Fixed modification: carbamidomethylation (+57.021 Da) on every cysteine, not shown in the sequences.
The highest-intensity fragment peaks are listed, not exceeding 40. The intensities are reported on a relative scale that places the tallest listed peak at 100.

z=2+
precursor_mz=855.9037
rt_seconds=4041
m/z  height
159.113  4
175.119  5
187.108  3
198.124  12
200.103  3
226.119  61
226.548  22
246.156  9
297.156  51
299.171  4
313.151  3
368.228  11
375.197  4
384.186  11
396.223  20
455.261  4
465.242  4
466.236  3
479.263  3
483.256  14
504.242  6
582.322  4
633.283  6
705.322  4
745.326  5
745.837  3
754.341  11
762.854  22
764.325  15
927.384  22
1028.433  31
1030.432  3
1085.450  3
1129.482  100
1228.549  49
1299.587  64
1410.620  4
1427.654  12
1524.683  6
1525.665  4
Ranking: {"VSPQAVTTYMEEEAR": 0.99}
Mods: none | Monoisotopic mass: 1709.7931 Da | Explained intensity: 91% | Cleavages seen: 13 of 14 | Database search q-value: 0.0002 | Protein match: Carbohydrate ABC transporter substrate-binding protein, CUT1 family (Ferpe_0504, H9UAU9) | Species: Fervidobacterium pennivorans | Observed mass: 1709.793 Da | Order not fixed by the main ion series: V1-S2
Ions assigned: 175.119 y1 +R; 246.156 y2 +A; 375.197 y3 +E; 504.242 y4 +E; 633.283 y5 +E; 764.325 y6 +M; 927.384 y7 +Y; 1028.433 y8 +T; 1129.482 y9 +T; 1228.549 y10 +V; 1299.587 y11 +A; 1427.654 y12 +Q; 1524.683 y13 +P; 762.854 y13++; 187.108 b2 +VS; 483.256 b5 +PQA; 582.322 b6 +V; 1410.620 y12-NH3; 705.322 y12-H2O++; 754.341 y13-NH3++; 465.242 b5-H2O; 159.113 a2; 455.261 a5; 198.124 internal PQ-CO; 200.103 internal QA; 226.119 internal PQ; 297.156 internal PQA; 299.171 internal QAV; 313.151 internal SPQ; 384.186 internal SPQA; 396.223 internal PQAV

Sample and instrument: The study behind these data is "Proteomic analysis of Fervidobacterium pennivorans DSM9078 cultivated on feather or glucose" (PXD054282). The analysed material came from Fervidobacterium pennivorans DSM 9078. Sample details: strain: DSM 9078; genome: CP003260. The protease used was trypsin. For these measurements the instrument was Orbitrap Exploris 480.